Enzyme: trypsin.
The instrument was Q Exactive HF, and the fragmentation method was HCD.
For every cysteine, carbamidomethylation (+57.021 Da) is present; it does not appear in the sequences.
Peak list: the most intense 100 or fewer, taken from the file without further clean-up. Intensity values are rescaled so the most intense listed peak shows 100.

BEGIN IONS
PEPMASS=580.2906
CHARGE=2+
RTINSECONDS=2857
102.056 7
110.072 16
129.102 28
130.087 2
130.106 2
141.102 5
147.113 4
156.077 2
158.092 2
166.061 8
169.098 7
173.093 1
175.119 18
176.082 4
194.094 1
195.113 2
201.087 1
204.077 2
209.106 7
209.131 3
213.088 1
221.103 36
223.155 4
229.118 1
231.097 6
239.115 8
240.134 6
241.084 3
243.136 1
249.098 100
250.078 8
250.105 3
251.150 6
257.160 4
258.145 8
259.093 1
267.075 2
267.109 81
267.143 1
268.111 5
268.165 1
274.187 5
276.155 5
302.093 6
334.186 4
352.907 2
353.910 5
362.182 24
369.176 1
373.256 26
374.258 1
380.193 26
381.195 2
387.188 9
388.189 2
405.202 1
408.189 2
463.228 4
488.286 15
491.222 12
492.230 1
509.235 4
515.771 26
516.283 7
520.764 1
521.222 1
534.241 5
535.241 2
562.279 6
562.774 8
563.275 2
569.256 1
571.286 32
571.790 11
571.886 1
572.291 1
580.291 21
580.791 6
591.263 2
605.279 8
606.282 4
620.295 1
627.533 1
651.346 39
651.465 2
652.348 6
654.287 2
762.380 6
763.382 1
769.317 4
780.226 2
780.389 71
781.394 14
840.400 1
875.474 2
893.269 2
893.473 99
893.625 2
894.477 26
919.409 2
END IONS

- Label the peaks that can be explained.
  175.119 y1 +R, 274.187 y2 +V, 373.256 y3 +V, 488.286 y4 +D, 651.346 y5 +Y, 780.389 y6 +E, 893.473 y7 +L, 515.771 y8++ +H, 267.109 b2 +EH, 380.193 b3 +L, 509.235 b4 +E, 158.092 y1-NH3, 257.160 y2-NH3, 762.380 y6-H2O, 249.098 b2-H2O, 362.182 b3-H2O, 491.222 b4-H2O, 654.287 b5-H2O, 769.317 b6-H2O, 102.056 a1, 239.115 a2, 571.286 precursor-H2O++, 580.291 precursor++, 223.155 int HL-CO, 243.136 int LE, 251.150 int HL, 521.222 int LEYD, 110.072 imm. H, 268.111 b2 isotope, 374.258 y3 isotope, 381.195 b3 isotope, 571.790 precursor-H2O++ isotope, 572.291 precursor-H2O++ 2nd isotope, 580.791 precursor++ isotope, 652.348 y5 isotope, 763.382 y6-H2O isotope, 781.394 y6 isotope, 894.477 y7 isotope

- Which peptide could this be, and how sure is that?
  EHLEYDVVR
P(correct): 99%

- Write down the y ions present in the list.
  y1, y2, y3, y4, y5, y6, y7 and y8.

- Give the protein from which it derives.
  RNA cytidine acetyltransferase 1 (At1g10490, Q9XIK4), residues 336 to 344; it is shared, with other genes numbering 2.